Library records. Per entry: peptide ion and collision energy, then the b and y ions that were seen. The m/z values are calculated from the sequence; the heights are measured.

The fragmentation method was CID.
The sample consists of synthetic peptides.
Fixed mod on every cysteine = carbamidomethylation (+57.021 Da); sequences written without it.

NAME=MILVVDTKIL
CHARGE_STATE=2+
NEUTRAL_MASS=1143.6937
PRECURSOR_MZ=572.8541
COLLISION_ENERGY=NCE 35
mz	rel_int	Annotation
245.132	26.7	b2
245.186	26.7	y2
295.181	1.0	y5++
358.216	16.7	b3
373.281	3.8	y3
394.250	0.7	y7++
450.765	45.6	b8++
450.792	45.6	y8++
457.284	22.6	b4
474.329	7.4	y4
507.307	59.2	b9++
507.334	59.2	y9++
556.353	21.0	b5
589.356	15.5	y5
671.380	5.1	b6
688.424	34.5	y6
772.427	7.7	b7
787.492	15.4	y7
900.522	100.0	b8
900.576	100.0	y8
1013.606	83.6	b9
1013.661	83.6	y9
//

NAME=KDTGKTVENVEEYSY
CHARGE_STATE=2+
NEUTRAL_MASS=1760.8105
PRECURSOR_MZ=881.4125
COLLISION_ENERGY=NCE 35
mz	rel_int	Annotation
269.113	5.7	y2
345.177	1.6	b3
402.198	2.3	b4
430.230	1.2	b8++
432.177	11.4	y3
487.251	1.6	b9++
530.293	23.3	b5
536.785	1.1	b10++
561.219	6.1	y4
601.307	8.5	b11++
631.341	6.5	b6
665.828	24.2	b12++
690.262	9.8	y5
709.328	7.6	y12++
730.409	34.0	b7
747.360	81.9	b13++
759.852	10.3	y13++
789.330	5.9	y6
790.876	100.0	b14++
817.365	5.6	y14++
859.452	38.7	b8
903.373	4.9	y7
973.495	20.2	b9
1032.416	9.7	y8
1072.563	64.1	b10
1131.484	4.2	y9
1201.606	47.9	b11
1232.532	7.8	y10
1330.649	44.0	b12
1360.627	2.9	y11
1417.648	4.3	y12
1493.712	8.0	b13
1518.696	20.1	y13
1580.744	0.5	b14
1633.723	9.8	y14
//

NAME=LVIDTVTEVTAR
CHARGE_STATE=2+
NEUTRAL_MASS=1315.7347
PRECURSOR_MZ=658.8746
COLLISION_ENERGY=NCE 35
mz	rel_int	Annotation
213.160	14.8	b2
246.156	7.3	y2
326.244	6.3	b3
338.685	0.7	y6++
347.204	23.9	y3
388.219	1.0	y7++
441.271	10.3	b4
446.272	27.6	y4
496.256	1.5	y9++
542.318	16.8	b5
552.798	36.6	y10++
575.315	28.0	y5
602.333	3.7	y11++
641.387	61.7	b6
676.362	100.0	y6
742.435	9.3	b7
775.431	29.9	y7
871.477	11.8	b8
876.479	24.5	y8
970.546	15.1	b9
991.505	45.4	y9
1071.593	9.6	b10
1104.589	69.0	y10
1142.630	1.9	b11
1203.658	1.1	y11
//

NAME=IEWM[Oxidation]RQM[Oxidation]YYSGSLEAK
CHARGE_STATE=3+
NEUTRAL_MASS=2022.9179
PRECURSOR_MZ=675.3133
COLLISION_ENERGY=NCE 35
mz	rel_int	Annotation
218.150	1.4	y2
243.134	4.4	b2
274.158	0.4	y5++
346.185	0.8	y7++
347.193	0.9	y3
366.679	0.4	b5++
427.716	1.6	y8++
429.213	1.9	b3
430.708	2.6	b6++
460.277	2.2	y4
504.225	9.0	b7++
509.248	1.8	y9++
547.309	3.7	y5
576.249	4.3	b4
582.766	4.6	y10++
604.330	9.3	y6
646.795	17.9	y11++
667.289	22.1	b9++
691.362	19.8	y7
710.805	2.0	b10++
724.846	8.6	y12++
732.350	2.9	b5
739.316	2.3	b11++
782.832	3.7	b12++
798.363	7.7	y13++
839.374	2.5	b13++
854.425	18.5	y8
860.408	7.3	b6
891.403	100.0	y14++
903.895	9.9	b14++
955.924	13.3	y15++
1007.444	1.7	b7
1017.489	8.3	y9
1164.524	2.5	y10
1170.507	1.1	b8
1292.583	0.1	y11
1333.570	0.4	b9
//

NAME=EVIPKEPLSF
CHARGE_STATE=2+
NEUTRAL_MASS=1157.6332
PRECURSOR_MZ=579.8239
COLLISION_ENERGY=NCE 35
mz	rel_int	Annotation
166.086	1.9	y1
229.118	14.9	b2
253.118	11.3	y2
342.202	21.2	b3
360.700	0.6	y6++
366.202	0.3	y3
409.226	66.8	y7++
439.255	1.0	b4
463.255	7.4	y4
465.768	17.4	y8++
497.284	6.0	b9++
515.303	0.4	y9++
592.298	2.6	y5
696.393	4.3	b6
720.393	2.8	y6
817.445	100.0	y7
906.529	7.1	b8
930.529	6.7	y8
993.562	3.2	b9
//

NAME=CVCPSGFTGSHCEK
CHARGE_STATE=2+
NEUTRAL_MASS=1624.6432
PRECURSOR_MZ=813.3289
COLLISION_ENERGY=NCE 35
mz	rel_int	Annotation
260.106	5.2	b2
276.155	0.5	y2
420.137	28.8	b3
436.186	7.2	y3
483.211	0.4	y8++
517.190	0.6	b4
555.238	2.9	y10++
573.245	6.4	y4
595.740	0.7	b11++
603.764	8.6	y11++
604.222	1.3	b5
660.277	3.9	y5
661.243	2.7	b6
675.755	6.0	b12++
683.779	83.5	y12++
717.298	12.8	y6
733.314	1.9	y13++
740.276	4.9	b13++
818.346	3.2	y7
909.359	2.0	b8
965.415	8.3	y8
966.381	3.5	b9
1022.436	17.1	y9
1053.413	2.3	b10
1109.468	5.5	y10
1190.472	6.4	b11
1206.521	100.0	y11
1350.502	2.7	b12
1366.551	22.9	y12
1479.545	2.7	b13
//